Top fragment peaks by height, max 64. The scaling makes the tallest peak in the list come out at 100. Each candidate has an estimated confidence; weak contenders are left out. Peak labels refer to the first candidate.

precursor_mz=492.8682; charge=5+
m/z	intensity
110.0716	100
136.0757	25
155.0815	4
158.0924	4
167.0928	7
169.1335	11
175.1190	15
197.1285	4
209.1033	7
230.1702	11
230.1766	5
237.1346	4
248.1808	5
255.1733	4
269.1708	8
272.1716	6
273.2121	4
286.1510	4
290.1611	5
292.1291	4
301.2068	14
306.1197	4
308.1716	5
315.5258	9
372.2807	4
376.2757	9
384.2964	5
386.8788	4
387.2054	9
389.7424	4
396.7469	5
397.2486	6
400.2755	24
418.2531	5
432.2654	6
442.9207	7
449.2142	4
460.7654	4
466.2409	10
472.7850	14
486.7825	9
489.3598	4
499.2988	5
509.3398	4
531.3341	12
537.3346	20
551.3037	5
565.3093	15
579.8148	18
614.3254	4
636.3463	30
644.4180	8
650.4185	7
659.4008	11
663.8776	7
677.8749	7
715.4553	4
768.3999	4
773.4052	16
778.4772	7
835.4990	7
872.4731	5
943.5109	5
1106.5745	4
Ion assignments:
immonium H: 110.07
y5: 636.35
immonium Y: 136.08
b2: 400.28
b3: 537.33
b9^2: 579.81
y6: 773.41
y4: 565.31
y1: 175.12
b1: 301.21
PV-CO internal: 169.13
intact tag: 230.17
y3: 466.24
y6^2: 387.21
b7^2: 486.78
b3^2: 269.17
b11^2: 677.87
b6: 835.50
b5: 778.48
HA internal: 209.10
b4: 650.42
y8: 943.51
b8^2: 551.30
AVH internal: 308.17
b6^2: 418.25
y7: 872.47
a2: 372.28
GP internal: 155.08
y9: 1106.57
PV internal: 197.13
b9^3: 386.88
b5^2: 389.74
a1: 273.21
y2-NH3: 286.15
a3: 509.34
VH internal: 237.13
y3-NH3: 449.21
YQ internal: 292.13
y1-NH3: 158.09
Putative peptide: [TMT6plex]-AVHLQGHEGPVYAVHAVYQR 99%
Theoretical neutral mass: 2459.3025 Da
Error: +0.9 ppm
Backbone bonds with an ion: 17 of 19
Source protein: Elongator complex protein 2 (ELP2, Q6IA86)
Location: 100-119
Organism: Homo sapiens
Residues the ladder does not order: P10-V11, Y18-Q19

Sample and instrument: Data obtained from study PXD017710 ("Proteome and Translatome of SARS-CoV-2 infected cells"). The sample was taken from Homo sapiens. Conditions of this sample: run type: fraction series; material: cells; fraction: 5. Cleavage enzyme: trypsin. Note that the data were acquired on Q Exactive HF with HCD fragmentation.